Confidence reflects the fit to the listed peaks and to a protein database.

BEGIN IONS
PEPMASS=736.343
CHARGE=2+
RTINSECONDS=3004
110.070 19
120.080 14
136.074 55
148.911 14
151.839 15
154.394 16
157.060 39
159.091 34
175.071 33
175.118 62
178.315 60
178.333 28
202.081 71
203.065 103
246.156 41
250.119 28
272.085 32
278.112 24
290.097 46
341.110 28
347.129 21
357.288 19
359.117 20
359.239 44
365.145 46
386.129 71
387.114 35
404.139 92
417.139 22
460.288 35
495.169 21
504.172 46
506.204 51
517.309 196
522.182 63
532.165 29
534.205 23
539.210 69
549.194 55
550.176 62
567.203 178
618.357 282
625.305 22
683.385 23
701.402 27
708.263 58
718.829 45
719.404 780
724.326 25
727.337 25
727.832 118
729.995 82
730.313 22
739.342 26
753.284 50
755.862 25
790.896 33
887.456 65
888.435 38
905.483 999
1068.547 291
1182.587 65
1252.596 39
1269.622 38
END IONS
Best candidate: SDSNYWTTGTLAR [very strong, 99%]
Modified residues: none; Chemical formula: C63H94N18O23; Calculated monoisotopic mass: 1470.6739 Da; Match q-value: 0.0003
Interpreted peaks:
ion	m/z
y1	175.118
y2	246.156
y3	359.239
y4	460.288
y5	517.309
y6	618.357
y7	719.404
y8	905.483
y9	1068.547
y10	1182.587
y11	1269.622
b2	203.065
b3	290.097
b4	404.139
b5	567.203
b6	753.284
y11-NH3	1252.596
b3-H2O	272.085
b4-H2O	386.129
b4-NH3	387.114
b5-H2O	549.194
b5-NH3	550.176
a2	175.071
a5	539.210
parent-H2O^2	727.337
parent-NH3^2	727.832
SN internal	202.081
NY-CO internal	250.119
NY internal	278.112
SNY internal	365.145
imm. Y	136.074
imm. W	159.091

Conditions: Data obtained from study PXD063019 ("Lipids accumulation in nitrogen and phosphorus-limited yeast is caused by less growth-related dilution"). The study's record names Yarrowia lipolytica and Rhodotorula toruloides. Conditions of this sample: strain: IFO0880; material: cells; method: label-free data-dependent acquisition, Orbitrap Fusion Lumos. The enzyme used for digestion was trypsin. Fragmentation by HCD.